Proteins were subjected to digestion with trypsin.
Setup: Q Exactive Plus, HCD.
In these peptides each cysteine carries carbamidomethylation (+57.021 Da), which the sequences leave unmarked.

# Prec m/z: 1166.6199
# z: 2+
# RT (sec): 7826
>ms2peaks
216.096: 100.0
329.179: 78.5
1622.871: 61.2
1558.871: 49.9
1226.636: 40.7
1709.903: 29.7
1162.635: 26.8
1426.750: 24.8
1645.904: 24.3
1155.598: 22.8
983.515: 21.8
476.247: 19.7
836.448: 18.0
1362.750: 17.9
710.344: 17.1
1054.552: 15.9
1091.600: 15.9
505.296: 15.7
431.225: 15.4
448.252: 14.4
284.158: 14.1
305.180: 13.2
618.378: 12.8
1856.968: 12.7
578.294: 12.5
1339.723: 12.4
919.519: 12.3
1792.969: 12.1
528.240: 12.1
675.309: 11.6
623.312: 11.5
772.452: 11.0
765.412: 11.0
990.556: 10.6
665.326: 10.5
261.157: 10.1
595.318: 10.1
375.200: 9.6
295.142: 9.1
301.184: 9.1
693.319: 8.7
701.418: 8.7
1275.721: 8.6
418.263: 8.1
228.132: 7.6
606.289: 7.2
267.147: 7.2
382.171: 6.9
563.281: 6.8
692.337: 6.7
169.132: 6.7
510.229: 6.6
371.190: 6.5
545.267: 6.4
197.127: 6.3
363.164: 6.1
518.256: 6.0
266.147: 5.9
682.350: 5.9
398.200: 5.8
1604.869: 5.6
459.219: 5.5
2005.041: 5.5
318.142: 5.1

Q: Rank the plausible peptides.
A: TNIFFSPVSIATAFAM[+15.9949]LSLGTK
Conf.: 99%
Also possible: -

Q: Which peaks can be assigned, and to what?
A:
b2 216.10
b3 329.18
y16 1622.87
y16-CH4SO 1558.87
y12 1226.64
y17 1709.90
y12-CH4SO 1162.64
y14 1426.75
y17-CH4SO 1645.90
y11 1155.60
y9 983.52
b4 476.25
y8 836.45
y14-CH4SO 1362.75
b6 710.34
y10 1054.55
y11-CH4SO 1091.60
y5 505.30
int(FSPV) 431.23
a4 448.25
int(SPV) 284.16
y3 305.18
y6 618.38
y18 1856.97
y13 1339.72
y9-CH4SO 919.52
y18-CH4SO 1792.97
b5 623.31
y8-CH4SO 772.45
y7 765.41
y10-CH4SO 990.56
int(IF) 261.16
a5 595.32
int(NIF) 375.20
int(FF) 295.14
a3 301.18
b6-NH3 693.32
y7-CH4SO 701.42
y13-CH4SO 1275.72
y4 418.26
int(NI) 228.13
b5-NH3 606.29
int(FF-CO) 267.15
int(FFS) 382.17
b6-H2O 692.34
int(PV-CO) 169.13
int(SPVS) 371.19
int(PV) 197.13
int(SPV-H2O) 266.15
a6 682.35
y16-H2O 1604.87
b4-NH3 459.22